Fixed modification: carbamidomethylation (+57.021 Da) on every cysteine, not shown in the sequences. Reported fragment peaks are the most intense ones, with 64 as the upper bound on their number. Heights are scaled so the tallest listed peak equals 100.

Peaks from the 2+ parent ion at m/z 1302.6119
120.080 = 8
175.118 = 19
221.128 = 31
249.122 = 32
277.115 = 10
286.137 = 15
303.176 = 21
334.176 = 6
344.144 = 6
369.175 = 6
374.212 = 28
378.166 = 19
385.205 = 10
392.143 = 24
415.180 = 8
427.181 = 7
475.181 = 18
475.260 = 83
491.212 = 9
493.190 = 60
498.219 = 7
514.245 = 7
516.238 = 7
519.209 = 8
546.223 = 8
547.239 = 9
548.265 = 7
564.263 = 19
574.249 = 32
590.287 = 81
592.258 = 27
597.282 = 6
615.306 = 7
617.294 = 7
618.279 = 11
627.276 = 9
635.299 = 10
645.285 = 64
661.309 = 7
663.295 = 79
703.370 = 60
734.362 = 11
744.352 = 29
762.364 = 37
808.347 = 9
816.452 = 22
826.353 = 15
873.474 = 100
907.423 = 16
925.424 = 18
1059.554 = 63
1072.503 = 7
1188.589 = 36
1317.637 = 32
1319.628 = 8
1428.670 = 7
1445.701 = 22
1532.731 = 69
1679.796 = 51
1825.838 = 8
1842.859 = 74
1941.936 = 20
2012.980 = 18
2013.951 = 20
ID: TFEDVAVYFSQEEWGLLDTAQR
Match probability: 99%
Formula: C118H170N28O39; Calculated mass: 2603.2180 Da; Error: -3.4 ppm; Bond coverage: 20 of 21; Taxon: Homo sapiens; Measured neutral mass: 2603.209 Da
Fragment ions: 175.12 is y1, 303.18 is y2, 374.21 is y3, 475.26 is y4, 590.29 is y5, 703.37 is y6, 816.45 is y7, 873.47 is y8, 1059.55 is y9, 1188.59 is y10, 1317.64 is y11, 1445.70 is y12, 1532.73 is y13, 1679.80 is y14, 1842.86 is y15, 1941.94 is y16, 2012.98 is y17, 249.12 is b2, 378.17 is b3, 493.19 is b4, 592.26 is b5, 663.30 is b6, 762.36 is b7, 925.42 is b8, 1072.50 is b9, 1428.67 is y12-NH3, 1825.84 is y15-NH3, 475.18 is b4-H2O, 574.25 is b5-H2O, 645.29 is b6-H2O, 744.35 is b7-H2O, 907.42 is b8-H2O, 221.13 is a2, 564.26 is a5, 635.30 is a6, 277.12 is internal FE, 286.14 is internal DVA, 334.18 is internal AVY, 344.14 is internal EDV, 385.21 is internal DVAV, 392.14 is internal FED, 415.18 is internal EDVA, 491.21 is internal FEDV, 120.08 is Imm-F

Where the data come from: Sampled organism(s): Homo sapiens. Cleaved with trypsin. MS2 fragmentation method: HCD.